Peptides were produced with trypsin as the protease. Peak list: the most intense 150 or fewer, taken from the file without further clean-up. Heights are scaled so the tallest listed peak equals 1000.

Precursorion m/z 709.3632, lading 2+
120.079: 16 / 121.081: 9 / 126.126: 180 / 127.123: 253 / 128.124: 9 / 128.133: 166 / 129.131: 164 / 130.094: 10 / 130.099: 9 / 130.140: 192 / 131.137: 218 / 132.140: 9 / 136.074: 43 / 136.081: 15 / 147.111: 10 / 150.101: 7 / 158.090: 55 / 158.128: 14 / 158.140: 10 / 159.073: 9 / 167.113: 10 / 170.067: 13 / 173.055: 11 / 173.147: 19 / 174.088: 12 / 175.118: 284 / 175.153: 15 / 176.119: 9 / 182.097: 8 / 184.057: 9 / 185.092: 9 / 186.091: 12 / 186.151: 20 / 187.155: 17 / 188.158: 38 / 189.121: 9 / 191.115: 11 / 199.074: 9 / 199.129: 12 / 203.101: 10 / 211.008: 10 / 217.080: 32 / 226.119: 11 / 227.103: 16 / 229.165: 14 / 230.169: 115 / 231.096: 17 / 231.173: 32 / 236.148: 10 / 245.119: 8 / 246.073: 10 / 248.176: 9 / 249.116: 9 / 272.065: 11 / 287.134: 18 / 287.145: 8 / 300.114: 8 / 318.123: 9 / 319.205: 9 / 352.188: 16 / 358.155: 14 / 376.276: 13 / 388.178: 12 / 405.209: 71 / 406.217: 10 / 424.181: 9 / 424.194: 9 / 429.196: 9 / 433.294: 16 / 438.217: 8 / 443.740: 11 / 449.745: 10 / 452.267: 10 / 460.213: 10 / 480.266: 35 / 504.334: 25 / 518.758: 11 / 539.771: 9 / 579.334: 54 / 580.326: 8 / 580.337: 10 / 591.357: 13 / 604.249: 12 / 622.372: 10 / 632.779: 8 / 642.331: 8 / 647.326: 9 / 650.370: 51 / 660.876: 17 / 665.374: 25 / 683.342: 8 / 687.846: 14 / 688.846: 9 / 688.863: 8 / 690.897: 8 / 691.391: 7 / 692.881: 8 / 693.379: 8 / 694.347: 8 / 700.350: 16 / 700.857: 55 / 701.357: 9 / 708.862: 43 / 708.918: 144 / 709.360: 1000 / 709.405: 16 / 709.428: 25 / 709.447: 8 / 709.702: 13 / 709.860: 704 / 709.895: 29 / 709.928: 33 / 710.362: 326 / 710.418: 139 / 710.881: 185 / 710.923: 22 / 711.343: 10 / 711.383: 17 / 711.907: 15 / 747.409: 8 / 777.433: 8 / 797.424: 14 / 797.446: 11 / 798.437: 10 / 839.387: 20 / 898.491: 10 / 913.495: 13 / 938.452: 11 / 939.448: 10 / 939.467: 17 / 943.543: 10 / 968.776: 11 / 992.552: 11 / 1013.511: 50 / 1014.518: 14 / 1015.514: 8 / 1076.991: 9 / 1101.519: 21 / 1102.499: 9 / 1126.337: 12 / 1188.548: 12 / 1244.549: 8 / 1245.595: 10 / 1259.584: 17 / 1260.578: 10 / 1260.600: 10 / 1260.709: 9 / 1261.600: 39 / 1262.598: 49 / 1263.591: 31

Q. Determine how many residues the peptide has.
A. Its length is 10 residues.

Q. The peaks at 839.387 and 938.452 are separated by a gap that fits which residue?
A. The residue matching the gap of 99.065 is valine (V), residue mass 99.068.

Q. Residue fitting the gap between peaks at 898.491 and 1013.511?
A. Here the gap is 115.020, a match for aspartate (D) with its residue mass of 115.027.

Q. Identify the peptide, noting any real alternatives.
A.
* (tmt)-SYVAFTDTER - 0.99

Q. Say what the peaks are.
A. imm(F) 120.079; reporter 126.126; reporter 127.123; reporter 128.124; reporter 128.133; reporter 129.131; reporter 130.140; reporter 131.137; reporter 13C 132.140; imm(Y) 136.074; y_1-NH3 158.090; y_1 175.118; TE-CO internal 203.101; TD internal 217.080; cleaved tag 230.169; TE internal 231.096; cleaved tag 13C 231.173; y_2-NH3 287.134; y_3-NH3 388.178; y_3 405.209; y_3 13C 406.217; a_2 452.267; b_2 480.266; b_3 579.334; b_3 13C 580.337; a_4 622.372; b_4 650.370; p-H2O 2+ 700.350; p 2+ 709.360; b_5 797.446; y_7 839.387; b_6 898.491; y_8 938.452; y_8 13C 939.448; b_7 1013.511; b_7 13C 1014.518; b_7 13C2 1015.514; y_9 1101.519

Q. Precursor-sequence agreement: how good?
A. The theoretical value, m/z 709.3617, yields a relative error of +2.1 ppm.